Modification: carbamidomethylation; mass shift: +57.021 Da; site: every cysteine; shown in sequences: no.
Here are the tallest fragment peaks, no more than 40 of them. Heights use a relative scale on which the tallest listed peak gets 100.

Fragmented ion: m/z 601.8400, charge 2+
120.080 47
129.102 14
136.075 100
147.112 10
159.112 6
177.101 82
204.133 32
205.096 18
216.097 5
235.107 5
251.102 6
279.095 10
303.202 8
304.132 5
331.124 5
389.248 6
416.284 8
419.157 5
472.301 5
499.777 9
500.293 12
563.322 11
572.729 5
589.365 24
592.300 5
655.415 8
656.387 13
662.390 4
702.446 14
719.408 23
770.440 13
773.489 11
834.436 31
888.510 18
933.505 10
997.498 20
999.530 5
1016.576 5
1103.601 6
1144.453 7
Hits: {"VSQDAISILTR": 0.99}
Modifications: none | Molecular formula: C51H91N15O18 | Precursor error: -1.0 ppm | Matched intensity: 16% | Cleavages seen: 7 of 10 | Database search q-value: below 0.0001 | From protein: Elongator complex protein 1 (elpc-1, Q9N595) | Residues: 562-572 | Protein's organism: Caenorhabditis elegans | Residues whose order the peaks leave open: S7-I8, L9-R11
Labelled peaks: 159.112 -> a_2; 389.248 -> y_3; 499.777 -> y_9-H2O²⁺; 589.365 -> y_5; 702.446 -> y_6; 773.489 -> y_7; 888.510 -> y_8; 999.530 -> y_9-NH3; 1016.576 -> y_9; 1103.601 -> y_10

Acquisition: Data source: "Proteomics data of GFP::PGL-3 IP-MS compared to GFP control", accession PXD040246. Sample species: Caenorhabditis elegans. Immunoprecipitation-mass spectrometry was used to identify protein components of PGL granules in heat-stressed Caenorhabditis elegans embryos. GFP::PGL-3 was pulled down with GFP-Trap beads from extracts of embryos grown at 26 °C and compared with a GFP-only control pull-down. The sample: material: embryos; treatment: heat stress (26 °C); extract: GFP-Trap immunoprecipitation. Protease for the digest: trypsin. Instrument = Orbitrap Exploris 480; fragmentation = HCD.